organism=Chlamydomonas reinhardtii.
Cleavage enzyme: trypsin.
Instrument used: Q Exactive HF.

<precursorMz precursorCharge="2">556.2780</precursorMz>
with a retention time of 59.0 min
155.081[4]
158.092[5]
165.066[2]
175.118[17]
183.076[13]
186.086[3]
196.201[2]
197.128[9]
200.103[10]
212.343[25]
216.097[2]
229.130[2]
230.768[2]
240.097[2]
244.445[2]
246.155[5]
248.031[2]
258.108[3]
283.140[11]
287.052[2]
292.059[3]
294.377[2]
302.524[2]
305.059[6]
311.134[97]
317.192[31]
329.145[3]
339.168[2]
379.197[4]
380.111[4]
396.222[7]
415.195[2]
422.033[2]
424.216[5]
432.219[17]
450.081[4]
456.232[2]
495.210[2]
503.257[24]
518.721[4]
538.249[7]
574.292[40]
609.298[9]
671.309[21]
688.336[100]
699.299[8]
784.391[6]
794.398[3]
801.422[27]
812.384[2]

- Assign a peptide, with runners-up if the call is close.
  [-17.0265]-QAQINAADAAR
Reliability: very high, 99%

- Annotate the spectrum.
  [(155.081, "a2"), (158.092, "y1-NH3"), (165.066, "b2-H2O"), (175.118, "y1"), (183.076, "b2"), (186.086, "int NA"), (200.103, "int AQ"), (229.130, "y2-NH3"), (246.155, "y2"), (258.108, "int AAD"), (283.140, "a3"), (311.134, "b3"), (317.192, "y3"), (329.145, "int AADA"), (396.222, "a4"), (415.195, "y4-NH3"), (424.216, "b4"), (432.219, "y4"), (456.232, "y9-H2O^2"), (503.257, "y5"), (574.292, "y6"), (609.298, "b6"), (671.309, "y7-NH3"), (688.336, "y7"), (784.391, "y8-NH3"), (801.422, "y8")]

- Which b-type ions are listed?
  b2, b3, b4 and b6.